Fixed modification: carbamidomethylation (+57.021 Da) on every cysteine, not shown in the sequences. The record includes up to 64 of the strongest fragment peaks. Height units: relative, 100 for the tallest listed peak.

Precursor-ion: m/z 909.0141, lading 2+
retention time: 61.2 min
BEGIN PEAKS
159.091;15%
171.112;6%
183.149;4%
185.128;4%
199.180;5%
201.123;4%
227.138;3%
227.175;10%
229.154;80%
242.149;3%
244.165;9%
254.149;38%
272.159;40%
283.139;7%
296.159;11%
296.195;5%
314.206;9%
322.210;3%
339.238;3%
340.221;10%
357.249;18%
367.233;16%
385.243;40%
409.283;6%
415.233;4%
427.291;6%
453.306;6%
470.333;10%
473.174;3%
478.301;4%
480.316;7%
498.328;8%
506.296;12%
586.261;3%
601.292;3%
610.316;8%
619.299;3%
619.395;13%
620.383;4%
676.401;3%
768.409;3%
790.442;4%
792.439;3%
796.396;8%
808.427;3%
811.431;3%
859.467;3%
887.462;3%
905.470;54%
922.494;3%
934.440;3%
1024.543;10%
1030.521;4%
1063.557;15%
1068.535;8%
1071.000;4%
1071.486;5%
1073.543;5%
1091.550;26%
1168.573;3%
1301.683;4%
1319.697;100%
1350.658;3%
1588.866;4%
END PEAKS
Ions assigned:
* 229.154 = y2 +PL
* 415.233 = y3 +W
* 1024.543 = y10
* 1319.697 = y13 +PPT
* 272.159 = b3 +ASL
* 385.243 = b4 +L
* 498.328 = b5 +L
* 1588.866 = b16
* 796.396 = y8-H2O
* 1301.683 = y13-H2O
* 254.149 = b3-H2O
* 367.233 = b4-H2O
* 480.316 = b5-H2O
* 244.165 = a3
* 357.249 = a4
* 470.333 = a5
* 171.112 = int. LG
* 199.180 = int. LL-CO
* 201.123 = int. SL
* 227.175 = int. LL
* 296.159 = int. PPT
* 296.195 = int. SLL-H2O
* 314.206 = int. SLL
* 427.291 = int. SLLL
* 506.296 = int. PPTPI
* 159.091 = imm(W)
Rank 1: ASLLLPPTPILGGGDWPL
Match confidence: 90%
Modifications: none
Chemical formula: C87H137N19O23
Calculated monoisotopic mass: 1816.0135 Da
Error: +0.1 ppm
Matched intensity: 66%
Bond coverage: 6 of 17
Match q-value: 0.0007
Observed mass: 1816.014 Da
Residues the ladder does not order: A1-L3, P6-T8, P9-D15, P17-L18

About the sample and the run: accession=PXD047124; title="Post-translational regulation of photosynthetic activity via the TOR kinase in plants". The sample was sourced from Nicotiana benthamiana. Sample details: material: leaf; treatment: AZD-8055 (TOR inhibitor); dose: 10 µM. The peptides result from digestion with trypsin. MS/MS on Q Exactive, fragmentation by HCD.